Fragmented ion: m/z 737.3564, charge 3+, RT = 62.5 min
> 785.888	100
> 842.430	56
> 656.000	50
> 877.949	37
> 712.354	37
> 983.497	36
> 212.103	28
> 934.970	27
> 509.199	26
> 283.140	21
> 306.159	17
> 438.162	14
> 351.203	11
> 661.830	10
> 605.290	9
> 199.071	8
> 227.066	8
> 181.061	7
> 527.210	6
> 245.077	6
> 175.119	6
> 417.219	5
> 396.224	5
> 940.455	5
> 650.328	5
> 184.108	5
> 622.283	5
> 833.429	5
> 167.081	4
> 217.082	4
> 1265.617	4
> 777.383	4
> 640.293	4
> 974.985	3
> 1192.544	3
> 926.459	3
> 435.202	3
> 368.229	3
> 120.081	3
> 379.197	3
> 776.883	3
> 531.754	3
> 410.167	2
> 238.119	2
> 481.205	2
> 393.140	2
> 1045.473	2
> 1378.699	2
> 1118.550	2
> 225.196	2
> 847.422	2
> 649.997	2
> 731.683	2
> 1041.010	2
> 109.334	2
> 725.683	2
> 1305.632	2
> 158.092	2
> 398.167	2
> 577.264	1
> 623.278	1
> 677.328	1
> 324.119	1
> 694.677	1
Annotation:
175.119  y1
306.159  y2
435.202  y3
677.328  y5
833.429  y6
417.219  y6++
531.754  y8++
605.290  y9++
661.830  y10++
712.354  y11++
785.888  y12++
842.430  y13++
877.949  y14++
934.970  y15++
983.497  y16++
656.000  y16+++
1041.010  y17++
245.077  b2
527.210  b5
640.293  b6
158.092  y1-NH3
1045.473  y8-NH3
1192.544  y9-NH3
1305.632  y10-NH3
776.883  y12-H2O++
926.459  y15-NH3++
974.985  y16-NH3++
227.066  b2-H2O
324.119  b3-H2O
438.162  b4-H2O
509.199  b5-H2O
622.283  b6-H2O
217.082  a2
731.683  p-NH3+++
184.108  internal-PN-CO
212.103  internal-PN
283.140  internal-PNA
396.224  internal-PNAL
398.167  internal-DPNA
120.081  immonium F
777.383  y12-H2O++ iso1
Hits:
* EDPNALFTLFNDRIEEMR	99%
Molecular formula: C96H148N26O32S; Precursor error: +0.0 ppm; Backbone bonds with an ion: 15 of 17; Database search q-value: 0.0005

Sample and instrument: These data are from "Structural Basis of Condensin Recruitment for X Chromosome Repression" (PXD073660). The sample under study is from Caenorhabditis elegans. Conditions of this sample: treatment: BS3 cross-linking; dose: 0.5 mM BS3; extract: in-gel trypsin digest of cross-linked bands. Proteins were cut into peptides with trypsin. MS used: Orbitrap Ascend.